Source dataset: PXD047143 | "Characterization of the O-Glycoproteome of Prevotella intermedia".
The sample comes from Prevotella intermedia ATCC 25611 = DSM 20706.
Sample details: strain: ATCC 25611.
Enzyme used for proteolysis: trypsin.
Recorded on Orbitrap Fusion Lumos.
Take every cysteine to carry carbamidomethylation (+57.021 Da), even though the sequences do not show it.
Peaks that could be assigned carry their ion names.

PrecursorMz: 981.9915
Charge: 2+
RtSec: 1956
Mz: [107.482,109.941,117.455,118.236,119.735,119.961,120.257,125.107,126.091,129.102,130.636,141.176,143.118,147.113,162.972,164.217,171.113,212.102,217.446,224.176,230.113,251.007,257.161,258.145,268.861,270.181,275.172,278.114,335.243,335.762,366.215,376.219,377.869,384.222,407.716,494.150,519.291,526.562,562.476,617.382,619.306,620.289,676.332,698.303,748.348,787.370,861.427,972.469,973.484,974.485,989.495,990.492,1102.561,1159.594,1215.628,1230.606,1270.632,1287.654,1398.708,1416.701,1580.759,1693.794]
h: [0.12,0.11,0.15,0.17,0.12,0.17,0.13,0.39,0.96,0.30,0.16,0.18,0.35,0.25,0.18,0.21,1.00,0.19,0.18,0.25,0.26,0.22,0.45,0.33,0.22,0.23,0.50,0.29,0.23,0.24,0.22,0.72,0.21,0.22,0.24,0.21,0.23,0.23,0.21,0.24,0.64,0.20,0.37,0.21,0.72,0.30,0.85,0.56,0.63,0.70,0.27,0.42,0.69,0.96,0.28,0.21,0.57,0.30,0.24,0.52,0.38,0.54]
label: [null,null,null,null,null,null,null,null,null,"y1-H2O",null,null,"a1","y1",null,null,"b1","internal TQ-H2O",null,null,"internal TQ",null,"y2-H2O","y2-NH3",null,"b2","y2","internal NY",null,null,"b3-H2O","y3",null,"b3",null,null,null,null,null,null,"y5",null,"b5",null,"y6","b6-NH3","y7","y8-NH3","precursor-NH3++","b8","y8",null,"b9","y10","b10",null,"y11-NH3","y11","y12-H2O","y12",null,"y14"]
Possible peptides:
* [Acetyl]-KVNYEQGIQLENETQK [0.90]
Theoretical neutral mass: 1961.9694 Da | Backbone bonds with an ion: 13 of 15 | Order not fixed by the main ion series: G7-I8, N12-E13